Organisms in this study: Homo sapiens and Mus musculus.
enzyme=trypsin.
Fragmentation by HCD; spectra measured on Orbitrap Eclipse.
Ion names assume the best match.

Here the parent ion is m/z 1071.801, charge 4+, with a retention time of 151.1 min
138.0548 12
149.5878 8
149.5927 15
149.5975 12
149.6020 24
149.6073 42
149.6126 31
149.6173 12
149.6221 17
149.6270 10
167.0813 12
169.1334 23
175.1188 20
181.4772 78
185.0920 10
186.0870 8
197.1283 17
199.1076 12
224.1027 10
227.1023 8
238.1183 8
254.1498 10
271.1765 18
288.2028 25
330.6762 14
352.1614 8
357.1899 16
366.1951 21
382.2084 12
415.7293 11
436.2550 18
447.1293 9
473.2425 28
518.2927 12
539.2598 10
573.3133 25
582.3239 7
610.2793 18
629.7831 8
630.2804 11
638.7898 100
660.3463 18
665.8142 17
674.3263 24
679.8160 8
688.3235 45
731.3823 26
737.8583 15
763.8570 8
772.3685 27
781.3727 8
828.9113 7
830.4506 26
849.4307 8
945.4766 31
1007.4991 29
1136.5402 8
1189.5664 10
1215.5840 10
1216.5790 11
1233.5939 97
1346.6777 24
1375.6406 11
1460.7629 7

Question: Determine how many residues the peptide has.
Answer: The peptide is 39 residues long.

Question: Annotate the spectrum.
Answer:
175.1188	y1
288.2028	y2
518.2927	y4
849.4307	y7
1007.4991	y9
1136.5402	y10
1233.5939	y11
1346.6777	y12
436.2550	b1
573.3133	b2
660.3463	b3
330.6762	b3^2+
731.3823	b4
366.1951	b4^2+
830.4506	b5
415.7293	b5^2+
945.4766	b6
473.2425	b6^2+
610.2793	b8^2+
638.7898	b9^2+
1375.6406	b10
688.3235	b10^2+
737.8583	b11^2+
781.3727	b12^2+
271.1765	y2-NH3
1215.5840	y11-H2O
1216.5790	y11-NH3
357.1899	b4-H2O^2+
629.7831	b9-H2O^2+
630.2804	b9-NH3^2+
679.8160	b10-NH3^2+
772.3685	b12-H2O^2+
828.9113	b13-H2O^2+
1460.7629	b27-H2O^2+
167.0813	internal PS-H2O
169.1334	internal PV-CO
185.0920	internal PS
186.0870	internal GQ
197.1283	internal PV
199.1076	internal PE-CO
227.1023	internal PE
254.1498	internal PVG
382.2084	internal PVGQ
447.1293	internal DC[Carbamidomethyl]NG

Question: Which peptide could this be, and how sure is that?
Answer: [TMTpro]-MHSAVDC[Carbamidomethyl]NGVVSLVGGPSALTSPVGQLLPEGTTTETEIR (almost certain)